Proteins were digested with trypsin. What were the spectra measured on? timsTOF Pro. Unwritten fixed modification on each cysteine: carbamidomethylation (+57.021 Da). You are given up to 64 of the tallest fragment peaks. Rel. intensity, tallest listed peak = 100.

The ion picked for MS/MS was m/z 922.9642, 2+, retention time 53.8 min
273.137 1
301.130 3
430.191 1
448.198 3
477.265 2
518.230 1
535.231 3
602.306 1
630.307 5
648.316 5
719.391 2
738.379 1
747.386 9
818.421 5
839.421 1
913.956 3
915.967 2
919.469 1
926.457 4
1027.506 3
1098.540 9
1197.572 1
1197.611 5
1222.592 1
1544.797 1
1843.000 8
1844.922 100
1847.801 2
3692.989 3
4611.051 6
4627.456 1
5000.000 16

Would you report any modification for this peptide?
No modification to report.

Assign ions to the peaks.
y5 = 477.27, y7 +NF = 738.38, y8 +T = 839.42, y9 +S = 926.46, y10 +T = 1027.51, y11 +A = 1098.54, y12 +V = 1197.61, y15 +FSI = 1544.80, b2 +HY = 301.13, b3 +F = 448.20, b4 +S = 535.23, b5 +I = 648.32, b6 +V = 747.39, b7 +A = 818.42, b8 +T = 919.47, b3-H2O = 430.19, b5-H2O = 630.31, a2 = 273.14, a6 = 719.39, prec-H2O++ = 913.96, prec = 1844.92

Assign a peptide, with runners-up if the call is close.
HYFSIVATSTNFGATTK, firm, 99%

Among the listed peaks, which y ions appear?
y5, y7, y8, y9, y10, y11, y12 and y15.

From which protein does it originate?
Uncharacterized protein (XAT740_LOCUS46353, A0A815ZZR7, Adineta ricciae), residues 160 to 176; number of other genes with the same peptide: 1.